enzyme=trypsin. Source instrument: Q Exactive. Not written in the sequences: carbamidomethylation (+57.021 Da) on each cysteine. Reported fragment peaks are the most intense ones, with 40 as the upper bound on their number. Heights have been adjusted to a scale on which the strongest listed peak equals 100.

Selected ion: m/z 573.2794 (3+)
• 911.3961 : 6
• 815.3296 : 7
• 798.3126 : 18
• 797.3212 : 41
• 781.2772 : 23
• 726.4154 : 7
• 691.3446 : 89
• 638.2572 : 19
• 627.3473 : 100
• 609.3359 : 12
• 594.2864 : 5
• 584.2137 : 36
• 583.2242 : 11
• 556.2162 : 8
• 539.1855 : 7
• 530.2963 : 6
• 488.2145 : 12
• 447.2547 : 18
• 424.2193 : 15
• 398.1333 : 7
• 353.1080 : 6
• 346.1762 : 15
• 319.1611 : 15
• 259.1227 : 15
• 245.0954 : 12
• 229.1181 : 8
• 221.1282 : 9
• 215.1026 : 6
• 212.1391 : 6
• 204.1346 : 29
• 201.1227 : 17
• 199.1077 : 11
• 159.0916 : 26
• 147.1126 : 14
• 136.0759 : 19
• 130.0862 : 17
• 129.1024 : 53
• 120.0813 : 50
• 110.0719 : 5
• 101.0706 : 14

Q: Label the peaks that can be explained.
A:
m/z 101.07: a1
m/z 129.10: y1-H2O
m/z 130.09: y1-NH3
m/z 147.11: y1
m/z 159.09: W immonium
m/z 201.12: internal DI-CO
m/z 204.13: y2
m/z 215.10: internal VD
m/z 229.12: internal DI
m/z 245.10: internal PM[Oxidation]
m/z 319.16: y3
m/z 346.18: y6 2+
m/z 398.13: b4-NH3
m/z 447.25: y4
m/z 488.21: internal PM[Oxidation]KD
m/z 530.30: y5-CH4SO
m/z 583.22: b5-H2O
m/z 584.21: b5-NH3
m/z 594.29: y5
m/z 627.35: y6-CH4SO
m/z 691.34: y6
m/z 726.42: y7-CH4SO
m/z 797.32: b7-H2O
m/z 798.31: b7-NH3
m/z 815.33: b7
m/z 911.40: b8-NH3

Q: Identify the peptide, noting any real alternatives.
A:
  QGDNWVDIVPM[Oxidation]KDGK	99%